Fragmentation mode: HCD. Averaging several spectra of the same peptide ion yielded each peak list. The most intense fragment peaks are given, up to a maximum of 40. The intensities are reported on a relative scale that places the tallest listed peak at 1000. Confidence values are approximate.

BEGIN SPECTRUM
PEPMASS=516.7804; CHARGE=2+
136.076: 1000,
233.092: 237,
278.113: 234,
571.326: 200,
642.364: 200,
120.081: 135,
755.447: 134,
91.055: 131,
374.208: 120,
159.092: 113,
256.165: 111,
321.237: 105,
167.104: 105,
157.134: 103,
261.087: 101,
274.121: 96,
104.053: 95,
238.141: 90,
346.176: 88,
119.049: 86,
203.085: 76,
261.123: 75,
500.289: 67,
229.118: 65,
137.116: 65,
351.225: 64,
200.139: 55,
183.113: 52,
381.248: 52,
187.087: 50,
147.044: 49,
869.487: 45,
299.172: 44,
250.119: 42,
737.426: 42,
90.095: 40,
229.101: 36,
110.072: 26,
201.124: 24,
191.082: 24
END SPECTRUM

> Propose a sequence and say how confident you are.
1) YNLAAMIAR[Label:13C(6)15N(4)] (prob. 99%)

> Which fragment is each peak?
256.165 (y(2)) | 500.289 (y(4)) | 571.326 (y(5)) | 642.364 (y(6)) | 755.447 (y(7)) | 869.487 (y(8)) | 278.113 (b(2)) | 261.087 (b(2)-17) | 250.119 (a(2)) | 203.085 (AM internal) | 274.121 (AAM internal) | 299.172 (NLA internal) | 104.053 (imm. M) | 136.076 (imm. Y)

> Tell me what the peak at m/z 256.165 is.
You are looking at y(2) at m/z 256.165, which corresponds to the last 2 residues (AR), charge 1+.

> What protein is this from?
UTP--glucose-1-phosphate uridylyltransferase (galF, P0AAB6), residues 145 to 153.

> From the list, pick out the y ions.
y2, y4, y5, y6, y7 and y8.

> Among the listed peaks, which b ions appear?
b2.